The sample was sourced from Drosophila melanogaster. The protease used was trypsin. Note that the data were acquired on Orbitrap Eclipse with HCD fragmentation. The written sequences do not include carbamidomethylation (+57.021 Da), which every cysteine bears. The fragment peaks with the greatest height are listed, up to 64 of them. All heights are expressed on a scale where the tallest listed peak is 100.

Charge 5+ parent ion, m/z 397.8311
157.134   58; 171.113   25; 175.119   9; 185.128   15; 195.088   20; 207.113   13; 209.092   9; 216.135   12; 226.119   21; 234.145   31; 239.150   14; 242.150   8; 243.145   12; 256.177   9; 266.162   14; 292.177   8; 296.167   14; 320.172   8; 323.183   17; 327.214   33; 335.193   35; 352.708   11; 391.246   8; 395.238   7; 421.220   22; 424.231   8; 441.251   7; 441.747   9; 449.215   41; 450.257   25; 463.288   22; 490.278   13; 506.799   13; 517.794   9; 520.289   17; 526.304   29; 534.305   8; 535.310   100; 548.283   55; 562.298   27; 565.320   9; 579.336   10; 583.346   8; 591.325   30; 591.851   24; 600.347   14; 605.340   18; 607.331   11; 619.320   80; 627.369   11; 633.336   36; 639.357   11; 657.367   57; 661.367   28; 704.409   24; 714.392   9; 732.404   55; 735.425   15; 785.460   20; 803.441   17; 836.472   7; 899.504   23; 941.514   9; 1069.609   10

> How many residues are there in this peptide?
A total of 18 residues.

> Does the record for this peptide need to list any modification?
No, none to report.

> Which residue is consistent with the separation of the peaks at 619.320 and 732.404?
Gap of 113.084 observed, consistent with residue mass 113.084 for leucine or isoleucine (L/I).

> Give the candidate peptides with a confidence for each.
* AVRYELAIGLNKGHKTSK | 0.99

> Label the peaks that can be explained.
int. LA-CO = 157.13, b2 = 171.11, int. LA = 185.13, int. GH = 195.09, y2-H2O = 216.14, y2 = 234.15, int. AIG = 242.15, int. NK = 243.15, int. VR = 256.18, int. HK = 266.16, int. RY-CO = 292.18, int. RY = 320.17, int. KGH = 323.18, b3 = 327.21, y3 = 335.19, int. GHKT = 424.23, y8-H2O^2 = 441.25, y8-NH3^2 = 441.75, int. RYE = 449.22, y8^2 = 450.26, y4 = 463.29, b4 = 490.28, y9^2 = 506.80, y10-H2O^2 = 526.30, y10^2 = 535.31, int. VRYE = 548.28, int. RYEL = 562.30, a5 = 591.33, y11^2 = 591.85, y5 = 600.35, b5 = 619.32, y12^2 = 627.37, y6-H2O = 639.36, y6 = 657.37, a6 = 704.41, b6-H2O = 714.39, b6 = 732.40, y7 = 785.46, b7 = 803.44, y8 = 899.50, y10 = 1069.61

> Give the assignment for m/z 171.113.
The signal at m/z 171.113 is annotated b2: the first 2 residues (AV), charge 1+.

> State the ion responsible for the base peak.
Peak at m/z 535.310, assigned y10^2: the last 10 residues (GLNKGHKTSK), charge 2+.